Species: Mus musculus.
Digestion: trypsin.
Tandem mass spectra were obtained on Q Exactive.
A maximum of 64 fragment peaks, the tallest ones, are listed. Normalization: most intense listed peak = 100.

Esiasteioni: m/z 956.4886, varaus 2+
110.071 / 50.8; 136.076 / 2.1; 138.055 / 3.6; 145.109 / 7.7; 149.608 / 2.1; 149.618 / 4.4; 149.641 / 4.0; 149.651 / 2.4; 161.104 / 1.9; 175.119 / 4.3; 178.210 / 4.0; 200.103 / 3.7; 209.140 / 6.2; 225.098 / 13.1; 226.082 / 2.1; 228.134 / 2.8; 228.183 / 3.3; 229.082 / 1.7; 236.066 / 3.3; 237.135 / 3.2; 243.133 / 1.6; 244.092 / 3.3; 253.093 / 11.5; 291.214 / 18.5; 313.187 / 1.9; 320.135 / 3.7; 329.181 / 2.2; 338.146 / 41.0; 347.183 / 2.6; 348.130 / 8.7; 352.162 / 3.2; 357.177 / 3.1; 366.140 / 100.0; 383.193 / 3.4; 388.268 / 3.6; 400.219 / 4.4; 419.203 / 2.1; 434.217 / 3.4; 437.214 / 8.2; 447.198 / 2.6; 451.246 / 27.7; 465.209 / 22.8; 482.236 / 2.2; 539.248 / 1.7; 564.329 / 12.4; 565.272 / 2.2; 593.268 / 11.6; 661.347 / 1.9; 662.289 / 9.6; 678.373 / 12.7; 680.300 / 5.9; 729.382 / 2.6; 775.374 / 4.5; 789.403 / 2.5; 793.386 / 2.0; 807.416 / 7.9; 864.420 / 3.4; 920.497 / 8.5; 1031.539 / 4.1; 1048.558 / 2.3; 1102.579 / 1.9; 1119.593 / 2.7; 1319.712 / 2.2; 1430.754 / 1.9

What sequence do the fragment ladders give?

For the precursor at m/z 956.4886 in charge state 2+, the neutral mass is 1910.963 Da.

For the y series, read from the C-terminus and start from water plus a proton (19.018):
y1 291.214: +272.196 = K(+144.10)
y2 451.246: +160.032 = C(+57.02)
y3 564.329: +113.083 = L/I
y4 678.373: +114.044 = N
y5 807.416: +129.043 = E
y6 920.497: +113.081 = L/I
y7 1048.558: +128.061 = Q
y8 1119.593: +71.035 = A
y10 1319.712: +200.119 = a gap that fits L/I + S, or T + V (order open)
MH+ - last y ion: 592.26 = an unassigned stretch

b series, read from the N-terminus, beginning at a proton (1.007):
b2 229.082: +228.075 = a gap that fits M + P, or N + N (order open)
b3 366.140: +137.058 = H
b4 465.209: +99.069 = V
b5 593.268: +128.059 = Q
b6 680.300: +87.032 = S
b7 793.386: +113.086 = L/I
b8 864.420: +71.034 = A

Putting the steps together: [228.075 Da]HVQSLAQLENLC[Carbamidomethyl]K[iTRAQ4plex]. This is not a full sequence. I and L are not distinguished.

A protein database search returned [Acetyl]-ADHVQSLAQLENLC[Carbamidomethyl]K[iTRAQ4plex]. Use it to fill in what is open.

228.075 Da is [Acetyl]-AD, whose residues add up to 228.075.
The peptide's calculated mass is 1910.964 Da.

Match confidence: firm, 99%
Explained peaks:
110.071	imm. H
145.109	whole tag
200.103	internal AQ
209.140	internal HV-CO
225.098	internal DH-CO
226.082	internal EN-H2O
228.134	internal VQ
229.082	b2
237.135	internal HV
243.133	internal LE
244.092	internal EN
253.093	internal DH
291.214	y1
313.187	internal LAQ
329.181	internal QSL
338.146	a3
348.130	b3-H2O
352.162	internal DHV
357.177	internal LEN
366.140	b3
400.219	internal QSLA
434.217	y2-NH3
437.214	a4
447.198	b4-H2O
451.246	y2
465.209	b4
564.329	y3
565.272	a5
593.268	b5
661.347	y4-NH3
662.289	b6-H2O
678.373	y4
680.300	b6
775.374	b7-H2O
789.403	y5-H2O
793.386	b7
807.416	y5
864.420	b8
920.497	y6
1031.539	y7-NH3
1048.558	y7
1119.593	y8
1319.712	y10
1430.754	y11-NH3